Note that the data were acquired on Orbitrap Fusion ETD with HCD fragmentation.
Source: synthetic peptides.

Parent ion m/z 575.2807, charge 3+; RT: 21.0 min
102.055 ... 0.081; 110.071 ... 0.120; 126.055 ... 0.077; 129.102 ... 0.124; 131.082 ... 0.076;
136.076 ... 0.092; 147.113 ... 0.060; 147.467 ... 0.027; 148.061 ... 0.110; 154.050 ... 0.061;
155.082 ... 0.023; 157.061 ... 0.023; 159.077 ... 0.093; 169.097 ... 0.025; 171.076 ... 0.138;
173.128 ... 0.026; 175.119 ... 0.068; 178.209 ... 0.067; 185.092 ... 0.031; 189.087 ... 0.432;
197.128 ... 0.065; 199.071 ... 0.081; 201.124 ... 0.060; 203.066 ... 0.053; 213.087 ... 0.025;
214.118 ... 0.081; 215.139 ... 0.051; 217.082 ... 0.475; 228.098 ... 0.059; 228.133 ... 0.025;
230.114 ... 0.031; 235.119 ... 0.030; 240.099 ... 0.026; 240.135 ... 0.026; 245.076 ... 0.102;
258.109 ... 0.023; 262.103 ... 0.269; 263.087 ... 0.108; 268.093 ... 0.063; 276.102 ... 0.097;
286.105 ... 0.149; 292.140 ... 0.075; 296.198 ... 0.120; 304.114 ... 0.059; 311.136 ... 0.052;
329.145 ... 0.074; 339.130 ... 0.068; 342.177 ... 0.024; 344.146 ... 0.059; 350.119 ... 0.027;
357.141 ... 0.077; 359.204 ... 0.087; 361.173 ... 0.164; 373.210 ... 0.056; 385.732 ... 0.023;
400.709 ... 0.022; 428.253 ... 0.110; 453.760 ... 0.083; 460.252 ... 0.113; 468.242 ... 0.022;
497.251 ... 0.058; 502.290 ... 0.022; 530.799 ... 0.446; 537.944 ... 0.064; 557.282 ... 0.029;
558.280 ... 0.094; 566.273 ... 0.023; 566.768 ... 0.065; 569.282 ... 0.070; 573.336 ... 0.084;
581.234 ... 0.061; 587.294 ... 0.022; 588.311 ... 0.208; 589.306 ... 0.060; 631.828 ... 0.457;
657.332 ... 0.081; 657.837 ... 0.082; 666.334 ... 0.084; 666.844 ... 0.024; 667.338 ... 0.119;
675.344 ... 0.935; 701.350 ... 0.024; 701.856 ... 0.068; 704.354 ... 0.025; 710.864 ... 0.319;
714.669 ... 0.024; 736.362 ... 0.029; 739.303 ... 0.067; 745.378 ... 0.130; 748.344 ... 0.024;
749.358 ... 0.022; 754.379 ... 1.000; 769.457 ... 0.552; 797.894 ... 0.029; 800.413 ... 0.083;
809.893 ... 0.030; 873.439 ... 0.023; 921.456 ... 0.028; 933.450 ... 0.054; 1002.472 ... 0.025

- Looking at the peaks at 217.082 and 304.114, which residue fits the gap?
  The residue mass of serine (S) is 87.032, which matches the gap of 87.032.

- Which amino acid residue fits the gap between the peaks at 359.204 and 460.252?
  The separation is 101.048, consistent with threonine (T) at residue mass 101.048.

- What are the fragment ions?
  175.119 = y1, 359.204 = y3, 460.252 = y4, 573.336 = y5, 769.457 = y7, 453.760 = y8²⁺, 502.290 = y9²⁺, 530.799 = y10²⁺, 588.311 = y11²⁺, 631.828 = y12²⁺, 675.344 = y13²⁺, 710.864 = y14²⁺, 754.379 = y15²⁺, 797.894 = y16²⁺, 217.082 = b2, 304.114 = b3, 342.177 = y3-NH3, 666.334 = y13-H2O²⁺, 701.856 = y14-H2O²⁺, 745.378 = y15-H2O²⁺, 199.071 = b2-H2O, 286.105 = b3-H2O, 357.141 = b4-H2O, 102.055 = a1, 189.087 = a2, 569.282 = p-H2O³⁺, 131.082 = int(SA-CO), 155.082 = int(GP), 159.077 = int(SA), 185.092 = int(PS), 197.128 = int(PV), 203.066 = int(SD), 215.139 = int(IT), 235.119 = int(PH), 292.140 = int(GPH), 110.071 = H immonium, 666.844 = y13-H2O²⁺ M+1

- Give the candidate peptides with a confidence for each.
  ESSASSDGPHPVITPSR [99%]

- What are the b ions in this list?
  b2 and b3.

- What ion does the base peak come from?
  Peak m/z 754.379 -> y15²⁺: the last 15 residues (SASSDGPHPVITPSR), charge 2+.

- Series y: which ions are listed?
  y1, y3, y4, y5, y7, y8, y9, y10, y11, y12, y13, y14, y15 and y16.

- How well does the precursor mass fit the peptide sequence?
  The m/z should be 575.2797 in theory, so the error is +1.7 ppm.